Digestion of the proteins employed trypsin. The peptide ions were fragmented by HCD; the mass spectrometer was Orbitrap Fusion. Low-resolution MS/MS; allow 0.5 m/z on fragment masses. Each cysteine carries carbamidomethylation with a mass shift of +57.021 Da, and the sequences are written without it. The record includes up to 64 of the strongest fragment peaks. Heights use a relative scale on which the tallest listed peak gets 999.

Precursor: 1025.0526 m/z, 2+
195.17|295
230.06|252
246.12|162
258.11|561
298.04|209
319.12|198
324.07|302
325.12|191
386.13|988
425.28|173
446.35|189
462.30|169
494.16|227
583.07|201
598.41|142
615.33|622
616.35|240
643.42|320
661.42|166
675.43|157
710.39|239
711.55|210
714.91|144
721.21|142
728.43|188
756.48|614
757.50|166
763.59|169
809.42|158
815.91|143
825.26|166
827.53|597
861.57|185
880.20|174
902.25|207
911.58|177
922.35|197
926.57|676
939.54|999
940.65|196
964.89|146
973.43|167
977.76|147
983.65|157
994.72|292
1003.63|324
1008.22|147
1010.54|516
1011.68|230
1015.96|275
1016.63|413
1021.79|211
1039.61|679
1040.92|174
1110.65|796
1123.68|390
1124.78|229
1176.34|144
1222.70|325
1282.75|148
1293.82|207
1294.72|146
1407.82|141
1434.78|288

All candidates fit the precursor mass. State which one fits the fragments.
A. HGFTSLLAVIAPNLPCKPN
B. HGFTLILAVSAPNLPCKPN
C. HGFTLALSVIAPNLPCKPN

A, that is, HGFTSLLAVIAPNLPCKPN. In terms of matched b and y ions, the counts are 17 for A, 11 for B and 15 for C.

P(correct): 0.99
Explained peaks: b2 at 195.17, y2 at 230.06, b4-H2O at 425.28, y5-NH3 at 598.41, y5 at 615.33, y5 iso1 at 616.35, b6 at 643.42, b13++ at 661.42, y6-H2O at 710.39, y6 at 728.43, b7 at 756.48, b7 iso1 at 757.50, b8-H2O at 809.42, b8 at 827.53, b9 at 926.57, y8 at 939.54, y8 iso1 at 940.65, y9 at 1010.54, y9 iso1 at 1011.68, precursor-H2O++ at 1015.96, b10 at 1039.61, b11 at 1110.65, y10 at 1123.68, y10 iso1 at 1124.78, y11 at 1222.70, y12 at 1293.82, y12 iso1 at 1294.72, b14 at 1434.78